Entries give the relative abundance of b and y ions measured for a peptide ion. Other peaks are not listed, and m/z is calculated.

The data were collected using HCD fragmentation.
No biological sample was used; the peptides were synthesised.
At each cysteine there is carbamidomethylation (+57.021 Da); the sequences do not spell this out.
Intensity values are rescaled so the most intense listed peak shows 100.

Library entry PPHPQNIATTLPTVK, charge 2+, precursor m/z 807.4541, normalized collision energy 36
147.113	41	y1
195.113	3	b2
246.181	45	y2
332.172	22	b3
347.229	19	y3
392.709	17	b7++
428.227	15	b8++
444.282	100	y4
478.751	3	b9++
557.366	11	y5
641.872	5	y12++
658.413	3	y6
671.326	24	b6
710.401	4	y13++
758.928	4	y14++
759.461	5	y7
784.410	25	b7
830.498	10	y8
855.447	20	b8
956.495	13	b9
1057.542	51	b10
1170.627	56	b11
1282.737	20	y12

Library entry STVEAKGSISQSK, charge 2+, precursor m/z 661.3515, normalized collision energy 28
147.113	12	y1
189.087	16	b2
234.145	29	y2
288.155	10	b3
362.203	6	y3
417.198	28	b4
449.235	24	y4
453.256	10	y9++
488.235	22	b5
517.777	25	y10++
562.320	5	y5
567.312	58	y11++
588.299	3	b12++
616.330	5	b6
617.836	15	y12++
649.352	13	y6
673.352	7	b7
706.373	100	y7
760.384	7	b8
834.468	40	y8
873.468	9	b9
905.505	48	y9
960.500	5	b10
1034.548	29	y10
1088.558	10	b11
1133.616	11	y11
1175.590	6	b12

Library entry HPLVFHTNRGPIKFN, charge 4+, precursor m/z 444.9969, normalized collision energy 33
133.061	100	y1
235.119	37	b2
280.129	26	y2
348.203	22	b3
395.216	15	y10+++
408.224	23	y3
416.245	11	y7++
416.727	8	b7++
444.239	15	y11+++
447.271	32	b4
473.267	13	y8++
523.791	33	y9++
547.307	15	y14+++
592.320	38	y10++
594.340	31	b5
665.854	31	y11++
685.378	14	b12++
715.389	23	y12++
749.425	7	b13++
771.931	12	y13++
1046.574	12	y9

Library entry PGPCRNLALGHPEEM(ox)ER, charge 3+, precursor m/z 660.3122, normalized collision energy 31
155.081	3	b2
175.119	10	y1
398.200	6	b7++
403.671	30	y6++
433.719	18	b8++
451.197	1	y3
472.201	14	y7++
490.261	9	b9++
500.711	8	y8++
518.771	9	b10++
557.253	5	y9++
580.240	5	y4
587.301	70	b11++
635.827	3	b12++
700.349	4	b13++
709.282	6	y5
764.870	4	b14++
795.393	1	b7
806.335	100	y6
866.430	10	b8
902.909	4	b16++
912.928	7	y15++
941.438	7	y16++
943.394	2	y7
979.514	14	b9
1000.415	9	y8
1036.536	55	b10
1113.499	4	y9
1173.595	17	b11

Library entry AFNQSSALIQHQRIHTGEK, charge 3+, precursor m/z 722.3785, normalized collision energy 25
147.113	4	y1
219.113	15	b2
333.156	9	b3
461.214	4	b4
548.246	6	b5
617.326	7	y10++
673.868	12	y11++
730.410	7	y12++
765.929	16	y13++
809.445	50	y14++
852.961	100	y15++
916.979	36	b16++
916.990	36	y16++
974.011	64	y17++

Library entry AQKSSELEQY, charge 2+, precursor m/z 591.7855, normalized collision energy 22
182.081	49	y1
200.103	44	b2
310.140	66	y2
316.156	1	b6++
328.198	11	b3
372.698	5	b7++
415.230	7	b4
437.219	42	b8++
439.182	16	y3
492.238	14	y8++
501.249	100	b9++
502.262	8	b5
552.266	11	y4
556.267	6	y9++
631.305	26	b6
681.309	3	y5
744.389	46	b7
768.341	3	y6
873.431	76	b8
983.468	38	y8
1001.490	34	b9
1111.527	1	y9

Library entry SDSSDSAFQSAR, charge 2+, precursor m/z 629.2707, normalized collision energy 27
175.119	26	y1
203.066	65	b2
290.098	23	b3
333.188	41	y3
461.247	53	y4
492.157	14	b5
528.241	17	y10++
608.315	100	y5
679.352	57	y6
766.384	85	y7
881.411	56	y8
968.443	54	y9
1055.475	46	y10

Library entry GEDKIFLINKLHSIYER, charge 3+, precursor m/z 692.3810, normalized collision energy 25
175.119	9	y1
187.071	6	b2
302.098	4	b3
402.704	22	y6++
430.193	13	b4
459.246	10	y7++
467.225	5	y3
523.293	8	y8++
543.277	30	b5
579.830	2	b10++
580.309	21	y4
580.315	21	y9++
636.372	15	b11++
636.857	26	y10++
667.341	35	y5
690.346	11	b6
693.399	28	y11++
704.901	21	b12++
748.417	3	b13++
766.933	100	y12++
803.430	11	b7
804.400	46	y6
804.959	3	b14++
823.475	55	y13++
887.522	7	y14++
916.514	10	b8
917.484	17	y7
945.036	10	y15++
951.012	5	b16++
1030.557	5	b9
1045.579	4	y8
1158.652	4	b10
1159.622	4	y9
1271.736	3	b11
1272.706	3	y10

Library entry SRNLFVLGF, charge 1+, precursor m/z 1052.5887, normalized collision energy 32
244.140	100	b2
358.183	91	b3
471.267	85	b4
717.404	99	b6
830.488	84	b7

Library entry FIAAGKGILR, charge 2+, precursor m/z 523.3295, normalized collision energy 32
175.119	7	y1
261.160	20	b2
288.203	2	y2
322.216	3	y6++
332.197	10	b3
357.735	9	y7++
393.253	38	y8++
403.234	1	b4
449.795	14	y9++
458.309	15	y4
586.404	4	y5
643.425	26	y6
714.462	28	y7
785.499	100	y8
898.583	4	y9